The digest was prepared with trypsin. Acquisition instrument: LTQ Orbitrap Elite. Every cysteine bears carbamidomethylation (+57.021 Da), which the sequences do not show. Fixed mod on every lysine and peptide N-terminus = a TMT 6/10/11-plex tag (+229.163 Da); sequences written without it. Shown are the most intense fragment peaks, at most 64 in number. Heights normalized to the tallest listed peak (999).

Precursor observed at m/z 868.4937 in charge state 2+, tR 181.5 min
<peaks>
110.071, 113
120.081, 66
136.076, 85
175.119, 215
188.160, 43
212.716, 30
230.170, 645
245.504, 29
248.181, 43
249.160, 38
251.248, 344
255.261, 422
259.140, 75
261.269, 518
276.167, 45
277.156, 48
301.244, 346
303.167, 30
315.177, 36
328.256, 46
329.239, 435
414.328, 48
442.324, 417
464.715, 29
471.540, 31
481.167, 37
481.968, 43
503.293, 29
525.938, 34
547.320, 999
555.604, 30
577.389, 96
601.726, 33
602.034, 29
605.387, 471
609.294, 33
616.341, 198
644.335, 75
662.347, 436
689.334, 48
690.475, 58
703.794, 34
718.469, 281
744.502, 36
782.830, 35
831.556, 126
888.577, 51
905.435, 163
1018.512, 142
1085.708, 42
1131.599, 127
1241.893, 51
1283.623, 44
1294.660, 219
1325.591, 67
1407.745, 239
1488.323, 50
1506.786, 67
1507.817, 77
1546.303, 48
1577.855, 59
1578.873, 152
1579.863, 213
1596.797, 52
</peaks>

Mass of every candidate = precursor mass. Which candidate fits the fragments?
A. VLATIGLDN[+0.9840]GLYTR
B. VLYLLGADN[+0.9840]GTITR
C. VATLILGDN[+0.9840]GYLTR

Chosen: B (VLYLLGADN[+0.9840]GTITR).

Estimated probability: 0.99
Peaks accounted for:
175.119	y1
276.167	y2
547.320	y5
662.347	y6
905.435	y9
1018.512	y10
1131.599	y11
1294.660	y12
1407.745	y13
329.239	b1
442.324	b2
605.387	b3
718.469	b4
831.556	b5
888.577	b6
259.140	y2-NH3
644.335	y6-H2O
301.244	a1
414.328	a2
577.389	a3
690.475	a4
249.160	int(LY-CO)
277.156	int(LY)
136.076	immonium Y
230.170	whole tag